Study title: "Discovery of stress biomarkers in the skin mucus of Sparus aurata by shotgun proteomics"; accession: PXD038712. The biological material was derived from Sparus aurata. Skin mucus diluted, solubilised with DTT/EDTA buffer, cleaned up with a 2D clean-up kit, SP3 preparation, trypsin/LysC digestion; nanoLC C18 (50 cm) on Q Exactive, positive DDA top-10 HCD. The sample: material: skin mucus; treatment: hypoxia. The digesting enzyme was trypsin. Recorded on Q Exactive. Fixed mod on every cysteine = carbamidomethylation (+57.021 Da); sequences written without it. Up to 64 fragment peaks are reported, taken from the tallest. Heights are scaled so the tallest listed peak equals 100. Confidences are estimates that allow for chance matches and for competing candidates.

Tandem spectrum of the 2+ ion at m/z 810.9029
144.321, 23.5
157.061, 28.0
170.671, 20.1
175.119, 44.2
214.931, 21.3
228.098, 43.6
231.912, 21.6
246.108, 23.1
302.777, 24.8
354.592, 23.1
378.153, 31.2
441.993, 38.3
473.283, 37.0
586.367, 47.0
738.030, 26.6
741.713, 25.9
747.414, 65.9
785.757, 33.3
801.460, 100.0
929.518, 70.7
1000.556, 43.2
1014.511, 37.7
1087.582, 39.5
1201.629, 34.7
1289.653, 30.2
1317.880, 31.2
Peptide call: SSASSNSAQSQLQGLR, probability 0.99
Modified residues: none
Formula: C63H109N23O27
Monoisotopic mass: 1619.7863 Da
Mass error: +3.0 ppm
Bond coverage: 9 of 15
Protein's organism: Sparus aurata
Observed mass: 1619.791 Da
Residues whose order the peaks leave open: S1-A3, S10-Q11, Q13-L15
Assignments: 157.061 b2-H2O+; 175.119 y1+; 228.098 b3-H2O+; 246.108 b3+; 473.283 y4+; 586.367 y5+; 801.460 y7+; 929.518 y8+; 1000.556 y9+; 1087.582 y10+; 1201.629 y11+